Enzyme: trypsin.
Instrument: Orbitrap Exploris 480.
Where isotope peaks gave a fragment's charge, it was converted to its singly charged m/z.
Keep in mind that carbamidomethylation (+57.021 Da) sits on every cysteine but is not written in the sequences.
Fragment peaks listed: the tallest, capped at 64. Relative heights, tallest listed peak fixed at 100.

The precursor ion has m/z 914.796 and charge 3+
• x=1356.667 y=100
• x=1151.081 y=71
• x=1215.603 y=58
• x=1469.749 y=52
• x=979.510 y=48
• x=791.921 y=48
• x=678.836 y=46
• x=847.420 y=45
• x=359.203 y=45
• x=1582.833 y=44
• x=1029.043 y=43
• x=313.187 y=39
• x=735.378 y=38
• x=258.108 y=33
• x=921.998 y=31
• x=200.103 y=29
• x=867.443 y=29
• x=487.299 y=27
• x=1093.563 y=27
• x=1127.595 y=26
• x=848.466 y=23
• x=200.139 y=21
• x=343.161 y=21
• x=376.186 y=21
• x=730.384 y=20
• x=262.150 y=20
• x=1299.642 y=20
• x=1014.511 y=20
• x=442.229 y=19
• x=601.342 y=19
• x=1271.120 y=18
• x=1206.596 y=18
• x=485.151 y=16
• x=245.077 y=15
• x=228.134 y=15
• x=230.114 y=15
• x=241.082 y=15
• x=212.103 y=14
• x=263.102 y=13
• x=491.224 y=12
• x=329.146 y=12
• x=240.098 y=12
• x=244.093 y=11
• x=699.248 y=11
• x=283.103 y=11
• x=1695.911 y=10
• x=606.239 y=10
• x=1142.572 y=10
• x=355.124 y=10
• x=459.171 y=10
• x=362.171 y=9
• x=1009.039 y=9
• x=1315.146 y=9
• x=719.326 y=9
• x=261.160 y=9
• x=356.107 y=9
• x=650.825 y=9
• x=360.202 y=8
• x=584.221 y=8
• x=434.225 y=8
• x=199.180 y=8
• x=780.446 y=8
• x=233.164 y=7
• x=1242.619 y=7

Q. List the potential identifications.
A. LAQEN(+0.98)EVDFILLGGDLFHENKPSR
How sure: 99%

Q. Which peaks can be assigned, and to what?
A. {"1356.667": "y12", "1151.081": "y20++", "1215.603": "y21++", "1469.749": "y13", "979.510": "y17++", "791.921": "y14++", "678.836": "y12++", "359.203": "y3", "1582.833": "y14", "1029.043": "y18++", "313.187": "b3", "735.378": "y13++", "258.108": "internal QE", "921.998": "y16++", "200.103": "internal AQ", "867.443": "y7", "487.299": "y4", "1093.563": "y19++", "1127.595": "y9", "848.466": "y15++", "343.161": "internal LGGD", "376.186": "internal DFI", "730.384": "y6", "262.150": "y2", "1299.642": "y11", "1014.511": "y8", "442.229": "b4", "601.342": "y5", "1271.120": "y22-NH3++", "1206.596": "y21-H2O++", "245.077": "internal EN(+0.98)", "228.134": "internal LGG", "230.114": "internal QE-CO", "263.102": "internal DF", "329.146": "internal AQE", "240.098": "internal QE-H2O", "244.093": "internal EN", "1695.911": "y15", "1142.572": "y20-NH3++", "459.171": "internal N(+0.98)EVD", "362.171": "internal VDF", "1315.146": "y23++", "261.160": "internal FI", "434.225": "y7++", "233.164": "internal FI-CO", "1242.619": "y10"}